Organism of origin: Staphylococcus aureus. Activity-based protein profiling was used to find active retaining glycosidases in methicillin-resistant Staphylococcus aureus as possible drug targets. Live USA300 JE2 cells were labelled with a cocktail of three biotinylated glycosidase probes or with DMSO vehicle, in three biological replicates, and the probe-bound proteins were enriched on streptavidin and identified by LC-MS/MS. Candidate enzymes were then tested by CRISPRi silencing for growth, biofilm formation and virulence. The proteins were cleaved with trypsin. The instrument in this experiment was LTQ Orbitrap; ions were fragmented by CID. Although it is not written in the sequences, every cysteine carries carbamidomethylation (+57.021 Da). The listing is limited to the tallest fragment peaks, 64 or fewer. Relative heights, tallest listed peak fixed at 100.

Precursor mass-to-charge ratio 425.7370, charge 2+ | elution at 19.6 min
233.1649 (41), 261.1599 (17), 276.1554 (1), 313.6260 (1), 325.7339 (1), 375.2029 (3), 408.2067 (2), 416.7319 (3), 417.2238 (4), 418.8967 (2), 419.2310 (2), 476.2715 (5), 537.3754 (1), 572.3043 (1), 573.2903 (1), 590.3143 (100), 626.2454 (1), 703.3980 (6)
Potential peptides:
- FINSLEK (98%)
Elemental formula: C39H63N9O12; Theoretical neutral mass: 849.4596 Da; Share of listed intensity explained: 95%; Cleavages seen: 4 of 6; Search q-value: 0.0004; Protein match: Acyl carrier protein (acpP, P0A001); Protein positions: 71-77; Taxon: Staphylococcus aureus; Neutral mass: 849.459 Da; Order taken from the database: S4-L5, E6-K7
Fragment matches:
ion	m/z
a2	233.1649
b2	261.1599
y2	276.1554
b3	375.2029
parent-H2O 2+	416.7319
parent-NH3 2+	417.2238
y4	476.2715
y5-H2O	572.3043
y5-NH3	573.2903
y5	590.3143
y6	703.3980